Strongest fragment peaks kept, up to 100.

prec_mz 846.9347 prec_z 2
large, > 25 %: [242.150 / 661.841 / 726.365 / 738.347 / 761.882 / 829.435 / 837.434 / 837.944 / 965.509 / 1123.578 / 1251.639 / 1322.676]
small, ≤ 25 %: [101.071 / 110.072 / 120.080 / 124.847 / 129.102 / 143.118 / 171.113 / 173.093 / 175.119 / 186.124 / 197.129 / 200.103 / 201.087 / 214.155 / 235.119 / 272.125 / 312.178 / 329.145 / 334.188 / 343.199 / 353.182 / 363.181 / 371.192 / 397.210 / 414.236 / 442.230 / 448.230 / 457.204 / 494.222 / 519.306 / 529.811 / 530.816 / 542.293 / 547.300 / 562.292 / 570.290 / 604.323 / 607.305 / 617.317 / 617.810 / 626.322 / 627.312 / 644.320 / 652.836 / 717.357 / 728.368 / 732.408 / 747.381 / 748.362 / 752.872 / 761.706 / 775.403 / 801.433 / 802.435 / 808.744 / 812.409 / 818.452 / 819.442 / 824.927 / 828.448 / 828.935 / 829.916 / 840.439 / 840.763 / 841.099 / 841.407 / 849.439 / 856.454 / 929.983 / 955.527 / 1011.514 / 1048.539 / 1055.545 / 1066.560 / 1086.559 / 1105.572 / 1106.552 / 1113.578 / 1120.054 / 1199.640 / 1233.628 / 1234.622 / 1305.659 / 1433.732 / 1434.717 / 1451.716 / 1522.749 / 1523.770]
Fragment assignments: 175.119 (y1 +R), 363.181 (y3 +GM), 494.222 (y4 +M), 607.305 (y5 +L), 738.347 (y6 +M), 965.509 (y8 +KV), 1066.560 (y9 +T), 1123.578 (y10 +G), 562.292 (y10^2), 1251.639 (y11 +Q), 626.322 (y11^2), 1322.676 (y12 +A), 661.841 (y12^2), 1451.716 (y13 +E), 726.365 (y13^2), 1522.749 (y14 +A), 761.882 (y14^2), 171.113 (b2 +GI), 242.150 (b3 +A), 371.192 (b4 +E), 442.230 (b5 +A), 570.290 (b6 +Q), 627.312 (b7 +G), 856.454 (b9 +TK), 955.527 (b10 +V), 1086.559 (b11 +M), 1199.640 (b12 +L), 1048.539 (y9-H2O), 1105.572 (y10-H2O), 1106.552 (y10-NH3), 1233.628 (y11-H2O), 1234.622 (y11-NH3), 617.317 (y11-H2O^2), 617.810 (y11-NH3^2), 1305.659 (y12-NH3), 652.836 (y12-H2O^2), 717.357 (y13-H2O^2), 752.872 (y14-H2O^2), 353.182 (b4-H2O), 143.118 (a2), 214.155 (a3), 343.199 (a4), 414.236 (a5), 542.293 (a6), 173.093 (internal AE-CO), 200.103 (internal AQ), 201.087 (internal AE), 272.125 (internal AEA), 329.145 (internal EAQ), 101.071 (imm Q)
Sequence: GIAEAQGTKVMLMGMR (confidence 99%)
Share of listed intensity explained: 65%
Bonds covered: 13 of 15
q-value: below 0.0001
Protein match: uroporphyrinogen-III C-methyltransferase (Amuc_0896, B2UQJ4)
Protein positions: 161-176
Order taken from the database: G1-I2, G14-M15

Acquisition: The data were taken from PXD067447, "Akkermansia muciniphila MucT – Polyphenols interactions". This one is from Akkermansia muciniphila ATCC BAA-835. Recorded for this sample: strain: MucT (ATCC BAA-835); material: cells; medium: basal medium; treatment: vehicle control; time: 21 h. Peptides were generated by digestion with trypsin. These are HCD spectra acquired on Orbitrap Exploris 480.